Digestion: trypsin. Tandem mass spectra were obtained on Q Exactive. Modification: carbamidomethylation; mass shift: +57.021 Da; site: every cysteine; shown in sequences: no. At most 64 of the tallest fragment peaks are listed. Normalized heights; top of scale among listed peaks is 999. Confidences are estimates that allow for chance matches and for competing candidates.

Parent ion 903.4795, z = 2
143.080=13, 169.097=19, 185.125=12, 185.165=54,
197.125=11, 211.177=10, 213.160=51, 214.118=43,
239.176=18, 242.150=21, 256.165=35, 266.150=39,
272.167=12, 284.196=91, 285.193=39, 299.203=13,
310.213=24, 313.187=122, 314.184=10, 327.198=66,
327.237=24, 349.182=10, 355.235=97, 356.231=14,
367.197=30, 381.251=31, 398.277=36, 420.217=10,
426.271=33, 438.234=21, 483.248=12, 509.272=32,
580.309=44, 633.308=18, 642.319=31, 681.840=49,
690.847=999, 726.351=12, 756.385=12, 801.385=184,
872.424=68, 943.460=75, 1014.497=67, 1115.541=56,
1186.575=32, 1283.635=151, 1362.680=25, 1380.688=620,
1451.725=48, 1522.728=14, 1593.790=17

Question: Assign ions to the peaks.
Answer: 801.385: y9 | 872.424: y10 +A | 943.460: y11 +A | 1014.497: y12 +A | 1115.541: y13 +T | 1186.575: y14 +A | 1283.635: y15 +P | 642.319: y15^2+ | 1380.688: y16 +P | 690.847: y16^2+ | 1451.725: y17 +A | 1593.790: y19 +AA | 213.160: b2 +VI | 284.196: b3 +A | 355.235: b4 +A | 426.271: b5 +A | 1362.680: y16-18 | 681.840: y16-18^2+ | 185.165: a2 | 327.237: a4 | 398.277: a5 | 169.097: int. AP | 214.118: int. AAA | 256.165: int. IAA | 266.150: int. APP | 367.197: int. PPAT | 438.234: int. PPATA | 509.272: int. PPATAA

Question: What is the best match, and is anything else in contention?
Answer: VIAAAPPATAAAPASAGGERG 99%

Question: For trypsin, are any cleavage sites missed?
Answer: No cut occurred after R20, so the count is 1.

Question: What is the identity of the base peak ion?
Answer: m/z 690.847 is assigned as y16^2+, that is, the last 16 residues (PPATAAAPASAGGERG), charge 2+.